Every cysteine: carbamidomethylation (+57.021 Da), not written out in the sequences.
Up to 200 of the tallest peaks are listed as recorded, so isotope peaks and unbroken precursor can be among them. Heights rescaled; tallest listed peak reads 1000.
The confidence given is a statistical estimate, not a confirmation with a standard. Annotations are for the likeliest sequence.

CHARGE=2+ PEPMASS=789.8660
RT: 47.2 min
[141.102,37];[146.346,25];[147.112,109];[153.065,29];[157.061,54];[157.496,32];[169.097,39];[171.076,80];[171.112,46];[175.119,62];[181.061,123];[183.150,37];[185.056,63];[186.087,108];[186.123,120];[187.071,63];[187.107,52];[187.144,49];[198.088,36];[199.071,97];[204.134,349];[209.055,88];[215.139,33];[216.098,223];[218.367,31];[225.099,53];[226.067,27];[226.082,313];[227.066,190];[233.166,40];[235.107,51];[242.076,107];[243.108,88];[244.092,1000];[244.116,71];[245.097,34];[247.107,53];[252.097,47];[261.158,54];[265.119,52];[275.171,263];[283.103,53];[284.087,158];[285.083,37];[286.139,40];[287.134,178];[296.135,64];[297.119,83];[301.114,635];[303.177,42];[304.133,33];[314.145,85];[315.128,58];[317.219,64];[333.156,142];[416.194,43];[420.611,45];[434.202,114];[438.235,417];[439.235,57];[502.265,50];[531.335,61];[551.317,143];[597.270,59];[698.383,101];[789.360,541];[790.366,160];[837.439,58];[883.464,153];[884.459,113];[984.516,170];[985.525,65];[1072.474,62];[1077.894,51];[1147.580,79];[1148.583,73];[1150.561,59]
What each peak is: 244.092 [b2] | 301.114 [b3] | 438.235 [y4] | 204.134 [y2] | 226.082 [b2-H2O] | 275.171 [y3] | 216.098 [a2] | 227.066 [b2-NH3] | 287.134 [int TGQ] | 984.516 [y9] | 284.087 [b3-NH3] | 883.464 [y8] | 551.317 [y5] | 333.156 [int GQF] | 186.123 [y2-H2O] | 434.202 [int TGQF] | 147.112 [y1] | 186.087 [int GQ] | 698.383 [y6] | 1147.580 [y10] | 1148.583 [y10 13C] | 985.525 [y9 13C] | 187.071 [int EG] | 439.235 [y4 13C] | 261.158 [int FI] | 247.107 [int YT-H2O] | 283.103 [b3-H2O] | 187.107 [y2-NH3] | 265.119 [int YT] | 235.107 [int YA] | 233.166 [int FI-CO] | 245.097 [b2 13C]
Interpretation: NEGMYTGQFIYAGK
Chance of being right: 99%
Not ruled out: n/a
Calculated monoisotopic mass: 1577.7184 Da
Intensity explained: 64%
Bond coverage: 11 of 13
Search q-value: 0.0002
Taxon: Madurella mycetomatis
Neutral mass: 1577.717 Da

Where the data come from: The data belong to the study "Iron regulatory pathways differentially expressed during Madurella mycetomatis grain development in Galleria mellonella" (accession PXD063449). Sample source (organism): Madurella mycetomatis. Recorded for this sample: strain: MM55; material: mycelia; treatment: iron limitation; time: 7 days; medium: iron-deplete yeast nitrogen base with glucose and glutamine, pH 6.5; extract: SDS lysate, FASP tryptic digest. Digest: trypsin. Instrument used: Q Exactive. Fragmentation used: HCD.